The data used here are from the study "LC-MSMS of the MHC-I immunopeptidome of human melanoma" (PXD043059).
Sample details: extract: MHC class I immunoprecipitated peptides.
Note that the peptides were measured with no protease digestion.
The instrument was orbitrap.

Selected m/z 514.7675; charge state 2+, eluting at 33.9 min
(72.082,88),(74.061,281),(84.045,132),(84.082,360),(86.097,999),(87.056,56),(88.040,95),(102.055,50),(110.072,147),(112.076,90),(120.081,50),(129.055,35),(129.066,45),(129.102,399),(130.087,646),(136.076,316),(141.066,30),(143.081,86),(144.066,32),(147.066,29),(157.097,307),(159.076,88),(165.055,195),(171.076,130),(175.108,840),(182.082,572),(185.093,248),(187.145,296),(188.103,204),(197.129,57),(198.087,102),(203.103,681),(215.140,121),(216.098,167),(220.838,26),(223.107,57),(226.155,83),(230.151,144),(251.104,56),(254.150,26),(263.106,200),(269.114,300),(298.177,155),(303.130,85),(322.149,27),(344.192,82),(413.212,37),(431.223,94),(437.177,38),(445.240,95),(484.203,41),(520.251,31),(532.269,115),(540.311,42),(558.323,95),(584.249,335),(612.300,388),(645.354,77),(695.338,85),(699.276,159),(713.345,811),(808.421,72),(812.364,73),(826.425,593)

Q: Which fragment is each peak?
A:
y1	182.082
y2	269.114
y5	484.203
y6	612.300
y7	713.345
y8	826.425
b2	203.103
y2-H2O	251.104
y7-H2O	695.338
y8-H2O	808.421
b2-H2O	185.093
b3-H2O	298.177
a1	74.061
a2	175.108
internal GA	129.066
internal AS-H2O	141.066
internal AS	159.076
internal TI-CO	187.145
internal TI-H2O	197.129
internal SGA-H2O	198.087
internal TI	215.140
internal SGA	216.098
internal TK	230.151
internal SGAS	303.130
internal KSGA	344.192
imm K-NH3	84.082
imm L/I	86.097
imm Y	136.076

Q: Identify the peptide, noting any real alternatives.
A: TTITKSGASY
Estimated confidence: 0.99
Next best: none found

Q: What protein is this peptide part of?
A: Y+L amino acid transporter 2 (SLC7A6, Q92536), residues 103 to 112.

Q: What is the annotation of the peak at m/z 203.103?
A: The peak at m/z 203.103 comes from b2, that is, the first 2 residues (TT), charge 1+.